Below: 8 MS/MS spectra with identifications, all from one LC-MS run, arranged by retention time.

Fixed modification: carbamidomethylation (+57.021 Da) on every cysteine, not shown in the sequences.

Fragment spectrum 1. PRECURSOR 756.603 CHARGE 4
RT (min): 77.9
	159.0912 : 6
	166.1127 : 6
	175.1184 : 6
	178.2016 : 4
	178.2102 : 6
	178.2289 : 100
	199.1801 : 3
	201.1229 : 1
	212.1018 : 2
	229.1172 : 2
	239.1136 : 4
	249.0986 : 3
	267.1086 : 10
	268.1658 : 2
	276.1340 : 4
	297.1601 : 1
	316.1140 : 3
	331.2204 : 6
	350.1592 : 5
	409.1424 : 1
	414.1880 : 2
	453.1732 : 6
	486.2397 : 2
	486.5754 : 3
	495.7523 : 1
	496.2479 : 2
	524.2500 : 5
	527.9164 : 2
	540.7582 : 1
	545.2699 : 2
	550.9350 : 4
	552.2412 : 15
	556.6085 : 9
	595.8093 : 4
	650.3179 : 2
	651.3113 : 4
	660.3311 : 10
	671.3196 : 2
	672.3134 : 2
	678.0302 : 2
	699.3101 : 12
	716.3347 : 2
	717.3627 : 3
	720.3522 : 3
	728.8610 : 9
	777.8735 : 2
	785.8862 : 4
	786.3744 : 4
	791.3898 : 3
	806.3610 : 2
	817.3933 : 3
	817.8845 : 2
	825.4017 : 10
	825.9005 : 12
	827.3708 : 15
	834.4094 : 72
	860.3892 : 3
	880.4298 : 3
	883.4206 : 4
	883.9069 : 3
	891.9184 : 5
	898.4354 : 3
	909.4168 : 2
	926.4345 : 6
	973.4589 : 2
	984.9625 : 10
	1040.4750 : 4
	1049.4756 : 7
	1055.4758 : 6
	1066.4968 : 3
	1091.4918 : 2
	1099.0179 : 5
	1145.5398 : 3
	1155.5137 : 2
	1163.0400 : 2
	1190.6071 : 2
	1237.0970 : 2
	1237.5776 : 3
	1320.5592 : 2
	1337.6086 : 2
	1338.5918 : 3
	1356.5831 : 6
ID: HEGEVFQVEWDPNHETVLASSGEDRR - 99%
Modified residues: none
Bond coverage: 17 of 25
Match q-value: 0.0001
Neutral mass: 3022.383 Da
Fragment assignments:
y1: 175.1184
y2: 331.2204
y2 2+: 166.1127
y9 2+: 495.7523
y11: 1190.6071
y11 2+: 595.8093
y12 2+: 660.3311
y13 2+: 728.8610
y13 3+: 486.2397
y14 2+: 785.8862
y14 3+: 524.2500
y15 2+: 834.4094
y15 3+: 556.6085
y16 2+: 891.9184
y17 2+: 984.9625
y18 2+: 1049.4756
y19 2+: 1099.0179
y20 2+: 1163.0400
b2: 267.1086
b4: 453.1732
b5: 552.2412
b6: 699.3101
b6 2+: 350.1592
b7: 827.3708
b7 2+: 414.1880
b8: 926.4345
b9: 1055.4758
b11: 1356.5831
b18 3+: 716.3347
y8-NH3: 860.3892
y9-NH3: 973.4589
y13-NH3 2+: 720.3522
y15-H2O 2+: 825.4017
y15-NH3 2+: 825.9005
y18-H2O 2+: 1040.4750
b2-H2O: 249.0986
b8-NH3: 909.4168
a2: 239.1136
a6: 671.3196
a8: 898.4354
internal TV: 201.1229
internal PN: 212.1018
internal EV: 229.1172
internal FQ: 276.1340
internal EGE: 316.1140
W immonium: 159.0912
y13 3+ M+1: 486.5754

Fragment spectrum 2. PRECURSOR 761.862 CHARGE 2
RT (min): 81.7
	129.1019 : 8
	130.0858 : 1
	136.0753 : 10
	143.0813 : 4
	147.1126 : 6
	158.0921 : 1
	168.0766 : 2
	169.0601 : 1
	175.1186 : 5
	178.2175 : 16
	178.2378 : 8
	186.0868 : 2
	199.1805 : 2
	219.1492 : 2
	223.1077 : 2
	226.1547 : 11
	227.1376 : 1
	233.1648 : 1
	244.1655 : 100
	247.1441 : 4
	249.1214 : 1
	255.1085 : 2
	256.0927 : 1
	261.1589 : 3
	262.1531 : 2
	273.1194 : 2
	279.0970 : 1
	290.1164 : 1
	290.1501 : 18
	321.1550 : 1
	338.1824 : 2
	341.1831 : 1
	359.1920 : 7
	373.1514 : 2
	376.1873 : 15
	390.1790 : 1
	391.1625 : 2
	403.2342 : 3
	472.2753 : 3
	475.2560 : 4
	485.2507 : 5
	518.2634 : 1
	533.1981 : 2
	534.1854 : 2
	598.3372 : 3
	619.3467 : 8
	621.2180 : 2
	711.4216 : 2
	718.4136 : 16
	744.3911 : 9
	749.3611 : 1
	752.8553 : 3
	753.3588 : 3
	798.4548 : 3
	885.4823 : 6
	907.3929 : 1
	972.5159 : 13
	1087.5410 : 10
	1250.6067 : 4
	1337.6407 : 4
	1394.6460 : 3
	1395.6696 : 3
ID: QGSYDSSSLIFYR - 99%
Modified residues: none
Bond coverage: 12 of 12
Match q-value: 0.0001
Neutral mass: 1521.709 Da
Fragment assignments:
y1: 175.1186
y2: 338.1824
y3: 485.2507
y4: 598.3372
y5: 711.4216
y6: 798.4548
y7: 885.4823
y8: 972.5159
y9: 1087.5410
y10: 1250.6067
y11: 1337.6407
y12: 1394.6460
b2: 186.0868
b3: 273.1194
y2-NH3: 321.1550
b2-H2O: 168.0766
b2-NH3: 169.0601
b3-H2O: 255.1085
b3-NH3: 256.0927
b5-H2O: 533.1981
b5-NH3: 534.1854
b6-NH3: 621.2180
a2: 158.0921
precursor-H2O 2+: 752.8553
Y immonium: 136.0753
precursor-H2O 2+ M+1: 753.3588

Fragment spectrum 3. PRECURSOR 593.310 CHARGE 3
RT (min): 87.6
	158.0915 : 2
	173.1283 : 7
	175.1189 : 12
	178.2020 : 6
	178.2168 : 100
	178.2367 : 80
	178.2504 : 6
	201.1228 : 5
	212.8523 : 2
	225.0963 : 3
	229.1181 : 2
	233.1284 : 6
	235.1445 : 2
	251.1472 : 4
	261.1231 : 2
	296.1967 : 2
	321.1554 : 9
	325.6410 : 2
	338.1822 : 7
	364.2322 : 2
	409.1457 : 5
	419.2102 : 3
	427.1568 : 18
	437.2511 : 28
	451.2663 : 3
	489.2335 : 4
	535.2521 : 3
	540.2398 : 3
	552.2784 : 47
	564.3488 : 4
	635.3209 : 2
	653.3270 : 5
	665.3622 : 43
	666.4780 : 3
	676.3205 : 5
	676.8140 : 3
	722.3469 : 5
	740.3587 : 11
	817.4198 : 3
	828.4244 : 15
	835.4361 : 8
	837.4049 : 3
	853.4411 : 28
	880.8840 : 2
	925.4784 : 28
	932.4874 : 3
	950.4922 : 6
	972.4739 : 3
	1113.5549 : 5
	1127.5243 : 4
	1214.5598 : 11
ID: ISLLHSSDPYLDVYR - 99%
Modified residues: none
Bond coverage: 11 of 14
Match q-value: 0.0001
Neutral mass: 1776.908 Da
Fragment assignments:
y1: 175.1189
y2: 338.1822
y3: 437.2511
y4: 552.2784
y5: 665.3622
y6: 828.4244
y7: 925.4784
y9: 1127.5243
y10: 1214.5598
y11 2+: 676.3205
b2: 201.1228
b5: 564.3488
b8: 853.4411
b9: 950.4922
b10: 1113.5549
y1-NH3: 158.0915
y2-NH3: 321.1554
y4-NH3: 535.2521
b3-H2O: 296.1967
b8-H2O: 835.4361
b9-H2O: 932.4874
a2: 173.1283
internal HS: 225.0963
internal LD: 229.1181
internal PY-CO: 233.1284
internal PY: 261.1231
internal LLH: 364.2322
internal HSSD: 427.1568
internal SLLH: 451.2663
internal DPYL: 489.2335

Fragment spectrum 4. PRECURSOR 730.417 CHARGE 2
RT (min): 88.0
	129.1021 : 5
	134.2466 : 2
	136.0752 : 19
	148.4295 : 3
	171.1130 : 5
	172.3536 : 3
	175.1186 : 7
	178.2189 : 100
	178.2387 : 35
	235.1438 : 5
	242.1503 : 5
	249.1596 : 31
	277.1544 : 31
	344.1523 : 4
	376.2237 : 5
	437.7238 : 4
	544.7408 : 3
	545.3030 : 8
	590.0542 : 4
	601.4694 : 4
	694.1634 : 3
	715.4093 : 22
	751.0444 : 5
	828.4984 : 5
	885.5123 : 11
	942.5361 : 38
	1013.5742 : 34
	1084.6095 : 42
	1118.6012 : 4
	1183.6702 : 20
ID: IYVAAGGLGIEQIR - 99%
Modified residues: none
Bond coverage: 9 of 13
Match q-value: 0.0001
Neutral mass: 1458.819 Da
Fragment assignments:
y1: 175.1186
y4: 545.3030
y6: 715.4093
y7: 828.4984
y8: 885.5123
y9: 942.5361
y10: 1013.5742
y11: 1084.6095
y12: 1183.6702
b2: 277.1544
b3: 376.2237
a2: 249.1596
internal VA: 171.1130
internal QI: 242.1503
Y immonium: 136.0752

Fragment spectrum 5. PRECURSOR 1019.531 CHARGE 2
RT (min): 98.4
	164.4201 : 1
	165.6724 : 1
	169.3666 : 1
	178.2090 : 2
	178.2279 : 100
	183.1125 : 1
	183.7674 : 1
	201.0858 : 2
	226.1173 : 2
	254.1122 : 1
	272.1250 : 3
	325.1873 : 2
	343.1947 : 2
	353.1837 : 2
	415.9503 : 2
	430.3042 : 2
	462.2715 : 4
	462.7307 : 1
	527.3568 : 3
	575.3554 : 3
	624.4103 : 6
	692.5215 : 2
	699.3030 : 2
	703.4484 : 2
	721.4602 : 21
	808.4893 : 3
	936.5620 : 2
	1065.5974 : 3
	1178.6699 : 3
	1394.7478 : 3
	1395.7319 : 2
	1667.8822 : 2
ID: EAAVCLSELEQSPPPAVLK - 99%
Modified residues: only the fixed ones
Bond coverage: 12 of 18
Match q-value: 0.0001
Neutral mass: 2037.047 Da
Fragment assignments:
y4: 430.3042
y5: 527.3568
y6: 624.4103
y7: 721.4602
y8: 808.4893
y9: 936.5620
y10: 1065.5974
y11: 1178.6699
y13: 1394.7478
y15: 1667.8822
b2: 201.0858
b3: 272.1250
b3-H2O: 254.1122
b4-H2O: 353.1837
internal PPPAV: 462.2715
internal PPPAVL: 575.3554

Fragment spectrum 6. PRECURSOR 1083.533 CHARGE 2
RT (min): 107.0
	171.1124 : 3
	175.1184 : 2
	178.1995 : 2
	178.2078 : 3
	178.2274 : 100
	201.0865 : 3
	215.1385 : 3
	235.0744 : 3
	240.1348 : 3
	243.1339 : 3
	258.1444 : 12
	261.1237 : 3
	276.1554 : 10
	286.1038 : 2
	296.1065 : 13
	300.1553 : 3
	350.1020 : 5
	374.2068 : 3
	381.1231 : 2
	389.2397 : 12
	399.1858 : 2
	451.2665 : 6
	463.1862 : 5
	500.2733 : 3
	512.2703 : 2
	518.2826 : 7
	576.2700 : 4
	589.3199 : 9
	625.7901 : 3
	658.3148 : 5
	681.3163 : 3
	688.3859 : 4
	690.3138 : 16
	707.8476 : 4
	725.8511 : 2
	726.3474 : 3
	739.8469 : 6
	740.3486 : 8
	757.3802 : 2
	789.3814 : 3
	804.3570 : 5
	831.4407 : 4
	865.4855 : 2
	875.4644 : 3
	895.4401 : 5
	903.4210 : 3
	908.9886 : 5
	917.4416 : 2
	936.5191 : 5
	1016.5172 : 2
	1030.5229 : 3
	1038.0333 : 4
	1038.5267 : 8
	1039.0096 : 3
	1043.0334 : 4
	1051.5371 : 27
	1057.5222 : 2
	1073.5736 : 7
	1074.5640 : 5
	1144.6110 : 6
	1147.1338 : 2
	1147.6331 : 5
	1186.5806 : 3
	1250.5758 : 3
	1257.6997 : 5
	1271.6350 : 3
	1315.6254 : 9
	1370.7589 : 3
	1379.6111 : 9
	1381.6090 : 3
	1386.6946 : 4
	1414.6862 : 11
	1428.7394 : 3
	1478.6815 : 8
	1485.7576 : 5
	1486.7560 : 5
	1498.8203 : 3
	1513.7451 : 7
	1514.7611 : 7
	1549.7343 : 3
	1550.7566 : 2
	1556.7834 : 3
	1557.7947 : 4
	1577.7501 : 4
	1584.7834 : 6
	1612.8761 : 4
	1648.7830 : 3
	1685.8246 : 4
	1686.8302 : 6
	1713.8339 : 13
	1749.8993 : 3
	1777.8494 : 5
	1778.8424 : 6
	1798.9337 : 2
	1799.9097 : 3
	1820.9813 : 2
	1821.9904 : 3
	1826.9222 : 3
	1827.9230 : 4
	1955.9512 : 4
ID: M(+15.99)SDLIYRPEEEVVAELEK - 99%
Modified residues: oxidation on M1
Bond coverage: 12 of 17
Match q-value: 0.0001
Neutral mass: 2165.051 Da
Fragment assignments:
y2: 276.1554
y3: 389.2397
y4: 518.2826
y5: 589.3199
y6: 688.3859
y11: 1271.6350
y15 2+: 908.9886
b2: 235.0744
b3: 350.1020
b4: 463.1862
b5: 576.2700
b7: 895.4401
b10: 1250.5758
b10 2+: 625.7901
b11: 1379.6111
b11 2+: 690.3138
b12: 1478.6815
b12 2+: 739.8469
b13: 1577.7501
b13 2+: 789.3814
b14: 1648.7830
b15: 1777.8494
y2-H2O: 258.1444
y4-H2O: 500.2733
b3-CH4SO: 286.1038
b4-CH4SO: 399.1858
b5-CH4SO: 512.2703
b7-CH4SO: 831.4407
b10-CH4SO: 1186.5806
b11-CH4SO: 1315.6254
b12-CH4SO: 1414.6862
b13-CH4SO: 1513.7451
b14-CH4SO: 1584.7834
b15-CH4SO: 1713.8339
b16-CH4SO: 1826.9222
b17-CH4SO: 1955.9512
precursor-CH4SO 2+: 1051.5371
internal VAE: 300.1553
b12 2+ M+1: 740.3486
b13-CH4SO M+1: 1514.7611
b15 M+1: 1778.8424
b16-CH4SO M+1: 1827.9230

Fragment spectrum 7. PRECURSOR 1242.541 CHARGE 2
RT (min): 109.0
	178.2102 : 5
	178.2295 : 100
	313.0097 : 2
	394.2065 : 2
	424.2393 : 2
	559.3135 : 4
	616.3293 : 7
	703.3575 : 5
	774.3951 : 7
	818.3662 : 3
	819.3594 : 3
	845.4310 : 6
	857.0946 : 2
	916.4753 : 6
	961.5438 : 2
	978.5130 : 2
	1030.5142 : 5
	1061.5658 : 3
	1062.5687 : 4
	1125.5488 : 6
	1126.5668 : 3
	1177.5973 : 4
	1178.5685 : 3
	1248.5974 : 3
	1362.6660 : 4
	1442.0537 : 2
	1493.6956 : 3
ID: TNGGSSGEDWMNAFNAAASGPDSLK - 90%
Modified residues: none
Bond coverage: 11 of 24
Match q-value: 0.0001
Neutral mass: 2483.067 Da
Fragment assignments:
y5: 559.3135
y6: 616.3293
y7: 703.3575
y8: 774.3951
y9: 845.4310
y10: 916.4753
y11: 1030.5142
y12: 1177.5973
y13: 1248.5974
y14: 1362.6660
y15: 1493.6956

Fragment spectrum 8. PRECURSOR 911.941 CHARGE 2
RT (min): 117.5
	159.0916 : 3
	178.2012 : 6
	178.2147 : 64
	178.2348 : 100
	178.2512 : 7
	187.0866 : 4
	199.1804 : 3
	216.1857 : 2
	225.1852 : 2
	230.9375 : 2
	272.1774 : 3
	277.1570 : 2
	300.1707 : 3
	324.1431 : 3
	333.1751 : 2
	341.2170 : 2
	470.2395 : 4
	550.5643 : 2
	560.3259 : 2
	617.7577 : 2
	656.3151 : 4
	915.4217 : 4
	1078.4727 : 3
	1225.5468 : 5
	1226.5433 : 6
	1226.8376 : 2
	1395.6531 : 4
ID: LWQGIFYCVWHADK - 90%
Modified residues: only the fixed ones
Bond coverage: 8 of 13
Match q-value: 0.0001
Neutral mass: 1821.867 Da
Fragment assignments:
y3: 333.1751
y4: 470.2395
y5: 656.3151
y7: 915.4217
y8: 1078.4727
y9: 1225.5468
y11: 1395.6531
b2: 300.1707
a2: 272.1774
W immonium: 159.0916
y9 M+1: 1226.5433

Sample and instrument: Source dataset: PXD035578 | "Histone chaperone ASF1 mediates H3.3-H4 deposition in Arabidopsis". The sample was sourced from Arabidopsis thaliana. The sample: strain: Col-0; method: IP-MS, 140 min gradient, Orbitrap. Peptides were produced with trypsin as the protease. Fragmentation = HCD.